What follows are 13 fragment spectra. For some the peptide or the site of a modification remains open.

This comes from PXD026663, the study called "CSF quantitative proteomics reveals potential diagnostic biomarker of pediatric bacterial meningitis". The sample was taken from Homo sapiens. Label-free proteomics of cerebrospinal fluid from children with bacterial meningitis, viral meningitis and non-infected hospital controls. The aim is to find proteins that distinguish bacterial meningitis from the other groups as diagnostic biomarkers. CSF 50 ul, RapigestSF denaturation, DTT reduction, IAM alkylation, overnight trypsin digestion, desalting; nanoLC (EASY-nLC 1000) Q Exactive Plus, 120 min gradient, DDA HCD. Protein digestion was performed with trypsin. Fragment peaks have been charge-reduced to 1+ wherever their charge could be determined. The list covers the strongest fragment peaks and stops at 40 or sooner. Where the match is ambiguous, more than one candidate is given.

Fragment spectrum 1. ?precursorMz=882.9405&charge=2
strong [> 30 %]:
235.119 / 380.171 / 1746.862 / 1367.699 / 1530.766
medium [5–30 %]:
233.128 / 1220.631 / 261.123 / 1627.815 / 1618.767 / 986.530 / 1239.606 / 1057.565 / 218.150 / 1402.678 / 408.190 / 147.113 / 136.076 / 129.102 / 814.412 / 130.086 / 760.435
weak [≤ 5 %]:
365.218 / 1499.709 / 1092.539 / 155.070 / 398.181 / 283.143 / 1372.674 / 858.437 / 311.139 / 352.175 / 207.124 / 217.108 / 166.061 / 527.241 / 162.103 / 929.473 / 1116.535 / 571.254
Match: HPYFYAPELLFFAK, carrying a sodium ion in place of a proton (+21.982 Da) at an undetermined site
Confidence in the match: 90%
Fragment ions: {"y(1)": 147.11, "y(2)": 218.15, "y(3)": 365.22, "y(8)": 986.53, "y(9)": 1057.57, "y(10)": 1220.63, "y(11)": 1367.70, "y(12)": 1530.77, "y(13)": 1627.82, "y(13)(2+)": 814.41, "b(2)": 235.12, "b(3)": 398.18, "b(13)": 1618.77, "y(1)-18": 129.10, "y(1)-17": 130.09, "b(2)-18": 217.11, "b(3)-18": 380.17, "b(4)-18": 527.24, "a(2)": 207.12, "int PY-28": 233.13, "int PY": 261.12, "int YF-28": 283.14, "int YF": 311.14, "int PYF": 408.19, "int PYFY": 571.25, "Y immonium": 136.08}

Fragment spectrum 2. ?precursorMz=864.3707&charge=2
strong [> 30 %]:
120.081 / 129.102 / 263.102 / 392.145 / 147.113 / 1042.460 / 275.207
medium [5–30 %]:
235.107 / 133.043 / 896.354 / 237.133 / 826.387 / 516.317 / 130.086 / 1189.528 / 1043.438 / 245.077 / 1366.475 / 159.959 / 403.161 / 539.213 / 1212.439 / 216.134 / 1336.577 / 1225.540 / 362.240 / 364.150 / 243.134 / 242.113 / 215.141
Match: FDEFFSEGC(+57.02)APGSKK with a sodium ion in place of a proton (+21.982 Da); the site is not settled
Confidence in the match: 90%
Fragment ions: {"y(1)": 147.11, "y(2)": 275.21, "y(3)": 362.24, "y(5)": 516.32, "y(10)": 1042.46, "y(11)": 1189.53, "b(2)": 263.10, "b(3)": 392.15, "b(4)": 539.21, "b(10)": 1212.44, "y(1)-18": 129.10, "y(1)-17": 130.09, "a(2)": 235.11, "a(3)": 364.15, "int SK": 216.13, "int PGS": 242.11, "int DE": 245.08, "F immonium": 120.08, "C(cam) immonium": 133.04}

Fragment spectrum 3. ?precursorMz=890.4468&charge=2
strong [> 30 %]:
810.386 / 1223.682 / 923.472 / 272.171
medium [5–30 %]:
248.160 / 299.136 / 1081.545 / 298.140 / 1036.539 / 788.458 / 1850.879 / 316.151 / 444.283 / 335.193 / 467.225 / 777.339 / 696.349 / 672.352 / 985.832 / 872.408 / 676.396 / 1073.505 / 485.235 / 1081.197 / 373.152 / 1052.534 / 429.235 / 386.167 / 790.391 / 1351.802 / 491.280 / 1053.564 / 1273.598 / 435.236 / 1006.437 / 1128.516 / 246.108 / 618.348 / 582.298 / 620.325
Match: SGTAS(-18.01)VVC(+57.02)LLNNFYPR
Confidence in the match: 80%
Fragment ions: {"y(2)": 272.17, "y(3)": 435.24, "y(4)": 582.30, "y(5)": 696.35, "y(6)": 810.39, "y(7)": 923.47, "b(3)": 246.11, "b(5)": 386.17, "b(6)": 485.24, "b(4)-18": 299.14, "b(6)-18": 467.23}

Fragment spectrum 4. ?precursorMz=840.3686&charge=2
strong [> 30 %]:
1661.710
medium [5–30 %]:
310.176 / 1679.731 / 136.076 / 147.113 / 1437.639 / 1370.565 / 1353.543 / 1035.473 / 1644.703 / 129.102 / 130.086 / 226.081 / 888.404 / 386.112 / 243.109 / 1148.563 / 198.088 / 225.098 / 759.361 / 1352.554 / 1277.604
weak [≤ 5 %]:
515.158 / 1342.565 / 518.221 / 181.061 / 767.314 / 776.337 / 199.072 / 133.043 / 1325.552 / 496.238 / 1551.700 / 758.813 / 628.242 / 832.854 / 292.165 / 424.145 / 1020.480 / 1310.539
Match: QNC(+57.02)ELFEQLGEYK, carrying a sodium ion in place of a proton (+21.982 Da) at an undetermined site
Confidence in the match: 90%
Fragment ions: {"y(1)": 147.11, "y(2)": 310.18, "y(4)": 518.22, "y(6)": 759.36, "y(7)": 888.40, "y(8)": 1035.47, "y(9)": 1148.56, "y(10)": 1277.60, "y(11)": 1437.64, "y(12)": 1551.70, "y(12)(2+)": 776.34, "b(2)": 243.11, "b(11)": 1370.57, "y(1)-18": 129.10, "y(1)-17": 130.09, "y(2)-18": 292.17, "b(2)-18": 225.10, "b(2)-17": 226.08, "b(3)-17": 386.11, "b(4)-17": 515.16, "b(5)-17": 628.24, "b(11)-18": 1352.55, "b(11)-17": 1353.54, "a(11)": 1342.57, "prec": 1679.73, "C(cam) immonium": 133.04, "Y immonium": 136.08}

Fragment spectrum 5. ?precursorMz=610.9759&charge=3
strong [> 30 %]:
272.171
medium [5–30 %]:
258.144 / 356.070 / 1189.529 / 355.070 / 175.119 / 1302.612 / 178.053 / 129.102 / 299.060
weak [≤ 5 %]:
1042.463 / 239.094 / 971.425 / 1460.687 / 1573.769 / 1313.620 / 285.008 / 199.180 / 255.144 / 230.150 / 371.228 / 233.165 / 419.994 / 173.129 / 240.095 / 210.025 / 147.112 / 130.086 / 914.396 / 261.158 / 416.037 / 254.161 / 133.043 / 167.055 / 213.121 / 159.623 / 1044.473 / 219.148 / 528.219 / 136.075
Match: SGIIFAGHDKW(+31.99)SLDPR
Confidence in the match: 35%
Fragment ions: {"y(1)": 175.12, "y(2)": 272.17, "y(11)": 1313.62, "y(12)": 1460.69, "y(13)": 1573.77, "b(3)": 258.14, "b(4)": 371.23, "y(2)-18": 254.16, "y(2)-17": 255.14, "a(3)": 230.15, "int IF-28": 233.17, "int IF": 261.16}

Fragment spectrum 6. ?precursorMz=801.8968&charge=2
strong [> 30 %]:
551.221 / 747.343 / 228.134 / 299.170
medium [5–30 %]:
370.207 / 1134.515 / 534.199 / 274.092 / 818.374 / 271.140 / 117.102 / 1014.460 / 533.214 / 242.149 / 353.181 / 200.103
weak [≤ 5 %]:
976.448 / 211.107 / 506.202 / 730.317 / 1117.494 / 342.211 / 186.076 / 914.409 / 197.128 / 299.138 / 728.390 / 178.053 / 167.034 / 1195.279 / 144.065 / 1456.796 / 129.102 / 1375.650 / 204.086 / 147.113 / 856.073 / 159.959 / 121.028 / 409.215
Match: VQAAVGTSAAPVPSD(-18.01)NH
Confidence in the match: 60%
Next best: VQAAVGTSAAPVPS(-18.01)DNH (prob. 30%)
Too few site-determining ions to place the modification firmly.
Fragment ions (top candidate): {"y(5)": 551.22, "y(7)": 747.34, "y(8)": 818.37, "y(10)": 976.45, "y(12)": 1134.52, "y(15)": 1375.65, "b(2)": 228.13, "b(3)": 299.17, "b(4)": 370.21, "y(5)-18": 533.21, "y(5)-17": 534.20, "y(7)-17": 730.32, "y(12)-17": 1117.49, "b(2)-17": 211.11, "b(4)-17": 353.18, "a(4)": 342.21, "int PV": 197.13, "int QA": 200.10, "int AAV": 242.15, "int QAA": 271.14}

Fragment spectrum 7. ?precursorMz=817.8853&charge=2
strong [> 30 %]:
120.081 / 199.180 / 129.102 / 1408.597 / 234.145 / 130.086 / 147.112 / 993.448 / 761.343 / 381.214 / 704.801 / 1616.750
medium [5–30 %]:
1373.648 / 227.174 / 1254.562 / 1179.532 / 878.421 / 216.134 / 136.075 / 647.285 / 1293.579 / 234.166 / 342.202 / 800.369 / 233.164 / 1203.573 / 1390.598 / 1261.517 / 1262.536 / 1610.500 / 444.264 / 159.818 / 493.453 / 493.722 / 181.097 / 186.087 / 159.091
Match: LLDNWDSVTSTFSK plus a sodium ion in place of a proton (+21.982 Da), site not determined
Confidence in the match: 90%
Fragment ions: {"y(1)": 147.11, "y(2)": 234.15, "y(3)": 381.21, "y(9)": 993.45, "y(10)": 1179.53, "y(11)": 1293.58, "y(11)(2+)": 647.29, "y(12)": 1408.60, "y(12)(2+)": 704.80, "y(13)(2+)": 761.34, "b(2)": 227.17, "b(3)": 342.20, "b(11)": 1254.56, "y(1)-18": 129.10, "y(1)-17": 130.09, "y(2)-18": 216.13, "y(12)-18": 1390.60, "a(2)": 199.18, "F immonium": 120.08, "W immonium": 159.09}

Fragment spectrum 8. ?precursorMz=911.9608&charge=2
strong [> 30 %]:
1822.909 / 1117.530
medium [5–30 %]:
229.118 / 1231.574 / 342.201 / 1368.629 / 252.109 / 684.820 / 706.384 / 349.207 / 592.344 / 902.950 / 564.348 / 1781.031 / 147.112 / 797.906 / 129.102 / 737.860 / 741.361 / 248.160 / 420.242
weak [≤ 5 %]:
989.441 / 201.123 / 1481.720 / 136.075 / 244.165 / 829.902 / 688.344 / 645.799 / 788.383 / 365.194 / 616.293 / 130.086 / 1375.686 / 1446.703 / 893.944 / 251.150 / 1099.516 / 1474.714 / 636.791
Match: not identified

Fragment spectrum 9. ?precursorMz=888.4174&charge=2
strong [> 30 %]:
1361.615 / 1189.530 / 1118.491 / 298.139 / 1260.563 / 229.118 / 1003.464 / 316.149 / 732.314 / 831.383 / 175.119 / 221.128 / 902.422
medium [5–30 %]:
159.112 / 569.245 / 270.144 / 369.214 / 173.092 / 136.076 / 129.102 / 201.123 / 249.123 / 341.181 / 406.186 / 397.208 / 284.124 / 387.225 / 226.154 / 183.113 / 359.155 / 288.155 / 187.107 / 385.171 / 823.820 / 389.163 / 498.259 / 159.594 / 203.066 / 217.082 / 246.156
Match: LSS(+27.99)VTAADTAVYYC(+57.02)AR
Confidence in the match: 50%
Next best: (+27.99)-LSSVTAADTAVYYC(+57.02)AR (prob. 30%); LS(+27.99)SVTAADTAVYYC(+57.02)AR (prob. 10%)
Too few site-determining ions to place the modification firmly.
Fragment ions (top candidate): {"y(1)": 175.12, "y(2)": 246.16, "y(3)": 406.19, "y(4)": 569.25, "y(5)": 732.31, "y(6)": 831.38, "y(7)": 902.42, "y(8)": 1003.46, "y(9)": 1118.49, "y(10)": 1189.53, "y(11)": 1260.56, "y(12)": 1361.62, "b(2)": 201.12, "b(3)": 316.15, "y(3)-17": 389.16, "b(2)-18": 183.11, "b(3)-18": 298.14, "b(4)-18": 397.21, "b(5)-18": 498.26, "a(3)": 288.16, "int TA": 173.09, "int SS(+27.99)": 203.07, "int DT": 217.08, "int TAAD": 359.16, "Y immonium": 136.08}

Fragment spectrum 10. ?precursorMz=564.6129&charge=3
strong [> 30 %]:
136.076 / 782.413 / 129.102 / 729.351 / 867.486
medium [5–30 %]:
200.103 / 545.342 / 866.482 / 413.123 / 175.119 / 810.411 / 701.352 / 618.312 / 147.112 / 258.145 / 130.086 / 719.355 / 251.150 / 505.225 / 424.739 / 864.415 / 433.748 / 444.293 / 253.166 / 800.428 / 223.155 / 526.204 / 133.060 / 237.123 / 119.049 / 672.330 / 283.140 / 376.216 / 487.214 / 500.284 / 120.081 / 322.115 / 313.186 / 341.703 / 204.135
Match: LRTEGDGVYTLN(-17.03)NEK
Confidence in the match: 35%
Next best: LRTEGDGVYTLNN(-17.03)EK (prob. 35%)
Too few site-determining ions to place the modification firmly.
Fragment ions (top candidate): {"y(1)": 147.11, "y(4)": 487.21, "y(6)": 701.35, "y(7)": 864.42, "b(4)": 500.28, "b(6)": 672.33, "b(7)": 729.35, "y(1)-18": 129.10, "y(1)-17": 130.09, "y(2)-18": 258.15, "b(2)-17": 253.17, "b(8)-18": 810.41, "Y immonium": 136.08}

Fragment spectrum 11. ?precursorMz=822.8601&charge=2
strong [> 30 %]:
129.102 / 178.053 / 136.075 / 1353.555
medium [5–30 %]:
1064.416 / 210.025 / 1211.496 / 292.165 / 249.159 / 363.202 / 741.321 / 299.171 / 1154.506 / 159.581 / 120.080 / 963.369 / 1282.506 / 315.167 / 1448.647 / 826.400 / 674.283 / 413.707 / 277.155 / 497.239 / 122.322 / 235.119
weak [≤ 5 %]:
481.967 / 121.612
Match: YKAAFTEC(+57.02)C(+57.02)QAAD(-18.01)K
Confidence in the match: 85%
Chemical formula: C70H105N19O23S2
Precursor error: -1.0 ppm
Fragment ions: {"y(3)": 315.17, "y(6)": 674.28, "y(8)": 963.37, "y(9)": 1064.42, "y(10)": 1211.50, "y(11)": 1282.51, "y(12)": 1353.56, "y(13)(2+)": 741.32, "b(2)": 292.17, "b(3)": 363.20, "y(1)-18": 129.10, "y(5)-17": 497.24, "F immonium": 120.08, "Y immonium": 136.08}

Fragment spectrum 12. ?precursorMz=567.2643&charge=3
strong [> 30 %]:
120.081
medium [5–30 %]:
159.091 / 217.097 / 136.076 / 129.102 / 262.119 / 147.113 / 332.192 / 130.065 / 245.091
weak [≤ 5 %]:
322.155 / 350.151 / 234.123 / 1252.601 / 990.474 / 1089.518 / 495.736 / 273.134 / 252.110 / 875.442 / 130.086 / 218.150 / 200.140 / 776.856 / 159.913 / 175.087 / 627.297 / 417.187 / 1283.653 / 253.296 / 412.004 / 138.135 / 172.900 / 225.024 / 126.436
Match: FNWYVDGVEVHNAK, carrying a sodium ion in place of a proton (+21.982 Da) at an undetermined site
Confidence in the match: 90%
Fragment ions: {"y(1)": 147.11, "y(2)": 218.15, "y(3)": 332.19, "y(8)": 875.44, "y(9)": 990.47, "y(9)(2+)": 495.74, "y(10)": 1089.52, "y(11)": 1252.60, "y(13)(2+)": 776.86, "b(2)": 262.12, "y(1)-18": 129.10, "y(1)-17": 130.09, "y(2)-18": 200.14, "b(2)-17": 245.09, "a(2)": 234.12, "int HN": 252.11, "int WY-28": 322.16, "int WY": 350.15, "F immonium": 120.08, "Y immonium": 136.08, "W immonium": 159.09}

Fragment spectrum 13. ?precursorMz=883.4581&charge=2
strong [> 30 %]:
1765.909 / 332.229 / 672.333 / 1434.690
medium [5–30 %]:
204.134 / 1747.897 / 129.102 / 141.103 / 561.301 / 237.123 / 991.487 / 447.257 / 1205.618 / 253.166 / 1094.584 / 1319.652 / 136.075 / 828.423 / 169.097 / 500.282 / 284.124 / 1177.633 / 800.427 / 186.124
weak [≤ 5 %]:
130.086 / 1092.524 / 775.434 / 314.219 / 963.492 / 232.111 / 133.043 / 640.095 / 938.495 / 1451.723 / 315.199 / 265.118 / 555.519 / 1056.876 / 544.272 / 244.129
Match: LRTEGDGVYTLNDK(+57.02)K
Confidence in the match: 70%
Fragment ions: {"y(2)": 332.23, "y(3)": 447.26, "y(4)": 561.30, "y(6)": 775.43, "y(7)": 938.50, "y(9)": 1094.58, "b(4)": 500.28, "b(6)": 672.33, "b(8)": 828.42, "b(9)": 991.49, "b(10)": 1092.52, "b(11)": 1205.62, "b(12)": 1319.65, "b(13)": 1434.69, "y(1)-18": 129.10, "y(1)-17": 130.09, "y(2)-18": 314.22, "y(2)-17": 315.20, "y(4)-17": 544.27, "b(2)-17": 253.17, "a(8)": 800.43, "a(9)": 963.49, "prec": 1765.91, "int YT-28": 237.12, "int YT": 265.12, "Y immonium": 136.08}